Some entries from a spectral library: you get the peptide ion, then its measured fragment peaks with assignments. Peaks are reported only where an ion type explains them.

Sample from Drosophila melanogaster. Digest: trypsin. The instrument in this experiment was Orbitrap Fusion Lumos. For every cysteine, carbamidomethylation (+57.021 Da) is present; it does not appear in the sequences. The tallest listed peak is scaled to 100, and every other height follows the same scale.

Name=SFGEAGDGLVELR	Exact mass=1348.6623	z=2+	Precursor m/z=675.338
M/Z | Relative | Annotation
120.080 | 3 | imm F
175.118 | 11 | y(1)
207.112 | 46 | a(2)
229.117 | 4 | int VE
235.107 | 14 | b(2)
258.108 | 6 | int GEA
288.204 | 7 | y(2)
292.131 | 12 | b(3)
393.175 | 4 | a(4)
405.176 | 3 | int FGEA
417.246 | 8 | y(3)
421.173 | 5 | b(4)
516.315 | 11 | y(4)
549.281 | 4 | y(11)-H2O++
666.833 | 3 | precursor-NH3++
686.420 | 29 | y(6)
801.439 | 19 | y(7)
858.464 | 86 | y(8)
929.502 | 83 | y(9)
1058.542 | 16 | y(10)
1115.560 | 100 | y(11)
//
Confidence: 99%

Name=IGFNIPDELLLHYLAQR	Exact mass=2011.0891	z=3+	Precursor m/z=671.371
M/Z | Relative | Annotation
262.118 | 4 | int FN
319.139 | 3 | int GFN
342.129 | 2 | int PDE
404.231 | 2 | a(4)
432.224 | 5 | b(4)
455.215 | 3 | int IPDE
487.299 | 2 | y(4)
517.313 | 2 | a(5)
545.310 | 2 | b(5)
568.299 | 3 | int PDELL
650.361 | 5 | y(5)
681.386 | 1 | int PDELLL
787.420 | 11 | y(6)
900.504 | 8 | y(7)
981.489 | 1 | b(9)-H2O
1013.587 | 5 | y(8)
1094.570 | 2 | b(10)-H2O
1126.663 | 3 | y(9)
1255.707 | 7 | y(10)
1370.741 | 5 | y(11)
1467.788 | 100 | y(12)
1580.876 | 9 | y(13)
1694.929 | 7 | y(14)
1842.000 | 2 | y(15)
1899.004 | 11 | y(16)
//
Confidence: 99%

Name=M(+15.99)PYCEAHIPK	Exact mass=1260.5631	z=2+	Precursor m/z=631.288
M/Z | Relative | Annotation
129.102 | 5 | y(1)-H2O
136.075 | 3 | imm Y
147.112 | 7 | y(1)
226.155 | 16 | y(2)-H2O
244.166 | 100 | y(2)
245.097 | 5 | b(2)
357.254 | 6 | y(3)
453.175 | 15 | b(7)++
509.252 | 10 | y(8)++
557.785 | 9 | y(9)++
768.276 | 13 | b(6)
841.341 | 16 | b(7)-CH4SO
854.427 | 14 | y(7)
905.330 | 31 | b(7)
1017.490 | 18 | y(8)
1018.432 | 44 | b(8)
1114.535 | 9 | y(9)
//
Confidence: 99%